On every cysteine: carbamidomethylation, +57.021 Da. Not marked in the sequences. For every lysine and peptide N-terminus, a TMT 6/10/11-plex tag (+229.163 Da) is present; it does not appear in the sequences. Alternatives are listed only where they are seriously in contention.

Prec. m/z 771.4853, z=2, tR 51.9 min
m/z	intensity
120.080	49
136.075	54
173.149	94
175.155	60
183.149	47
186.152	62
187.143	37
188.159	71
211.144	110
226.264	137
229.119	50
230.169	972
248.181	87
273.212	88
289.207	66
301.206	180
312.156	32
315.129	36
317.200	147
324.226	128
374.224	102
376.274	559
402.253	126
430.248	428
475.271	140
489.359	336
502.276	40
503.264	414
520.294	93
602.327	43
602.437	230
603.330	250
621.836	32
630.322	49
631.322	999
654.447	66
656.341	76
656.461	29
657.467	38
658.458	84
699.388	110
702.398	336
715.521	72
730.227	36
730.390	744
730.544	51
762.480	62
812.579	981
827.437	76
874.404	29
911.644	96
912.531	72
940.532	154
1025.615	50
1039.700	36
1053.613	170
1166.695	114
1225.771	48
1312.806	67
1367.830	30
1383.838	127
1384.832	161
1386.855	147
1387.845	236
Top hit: SGEQVPLLLK (firm)
Modifications: only the fixed ones
Elemental formula: C65[13C]8H126N14[15N]2O19
Monoisotopic mass: 1540.9594 Da
Error: -2.2 ppm
Bond coverage: 9 of 9
Source protein: Vacuolar protein sorting-associated protein 16 homolog (VPS16, Q9H269)
Observed mass: 1540.956 Da
Order not fixed by the main ion series: none
Ions assigned: 183.149 internal-PL-CO; 211.144 internal-PL; 230.169 tag ion; 289.207 a1; 315.129 internal-GEQ; 317.200 b1; 324.226 internal-PLL; 374.224 b2; 376.274 y1; 475.271 a3; 489.359 y2; 503.264 b3; 602.437 y3; 603.330 a4; 631.322 b4; 702.398 a5; 715.521 y4; 730.390 b5; 762.480 precursor-H2O++; 812.579 y5; 827.437 b6; 911.644 y6; 912.531 a7; 940.532 b7; 1025.615 a8; 1039.700 y7; 1053.613 b8; 1166.695 b9; 1225.771 y9

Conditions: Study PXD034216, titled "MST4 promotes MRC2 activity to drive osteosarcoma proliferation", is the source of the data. Taxon: Homo sapiens. Sample details: strain: SaOS-2; material: osteosarcoma cells; tmt mix: MST4 overexpression and empty vector control, three replicates each. Protease for the digest: trypsin. The instrument was Orbitrap Fusion, and the fragmentation method was HCD.